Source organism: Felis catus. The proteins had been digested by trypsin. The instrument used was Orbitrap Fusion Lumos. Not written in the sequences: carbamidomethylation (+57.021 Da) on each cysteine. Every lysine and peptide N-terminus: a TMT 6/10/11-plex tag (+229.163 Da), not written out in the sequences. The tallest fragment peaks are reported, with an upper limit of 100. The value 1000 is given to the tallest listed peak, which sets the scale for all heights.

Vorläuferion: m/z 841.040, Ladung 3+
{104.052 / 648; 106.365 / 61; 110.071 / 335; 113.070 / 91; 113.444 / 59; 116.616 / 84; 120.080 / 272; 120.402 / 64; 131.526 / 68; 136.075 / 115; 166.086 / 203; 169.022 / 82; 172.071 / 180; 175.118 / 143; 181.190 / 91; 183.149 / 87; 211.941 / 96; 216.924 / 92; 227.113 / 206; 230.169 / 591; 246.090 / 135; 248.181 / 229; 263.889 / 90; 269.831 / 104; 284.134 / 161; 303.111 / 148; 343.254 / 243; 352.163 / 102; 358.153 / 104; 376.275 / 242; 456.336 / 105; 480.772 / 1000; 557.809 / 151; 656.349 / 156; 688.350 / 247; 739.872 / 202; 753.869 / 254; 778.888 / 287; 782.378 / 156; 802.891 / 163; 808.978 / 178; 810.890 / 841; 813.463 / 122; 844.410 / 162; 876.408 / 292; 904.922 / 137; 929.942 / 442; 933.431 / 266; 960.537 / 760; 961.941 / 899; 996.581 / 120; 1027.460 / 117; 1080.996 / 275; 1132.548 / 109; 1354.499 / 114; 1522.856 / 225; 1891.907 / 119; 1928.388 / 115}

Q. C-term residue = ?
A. That is phenylalanine (F).

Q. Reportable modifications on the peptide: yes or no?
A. Reportable modification: yes; oxidation on M7.

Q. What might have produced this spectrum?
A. EEKDPGM[Oxidation]GGMGGMGGGMGGGMF
Reliability: highly likely, 90%
Could also be: EEKDPGMGGM[Oxidation]GGMGGGMGGGMF, less likely, 10%
Positional isomers that this scan does not fully resolve.

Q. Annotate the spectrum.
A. 104.052 (imm(M)) | 120.080 (imm(F)) | 166.086 (y1) | 172.071 (int GGG) | 230.169 (intact tag) | 246.090 (int GGM) | 303.111 (int GGMG) | 480.772 (b4++) | 557.809 (b6++) | 688.350 (b9++) | 753.869 (b10++) | 782.378 (b11++) | 810.890 (b12++) | 876.408 (b13++) | 904.922 (b14++) | 933.431 (b15++) | 960.537 (b4) | 961.941 (b16++) | 1027.460 (b17++)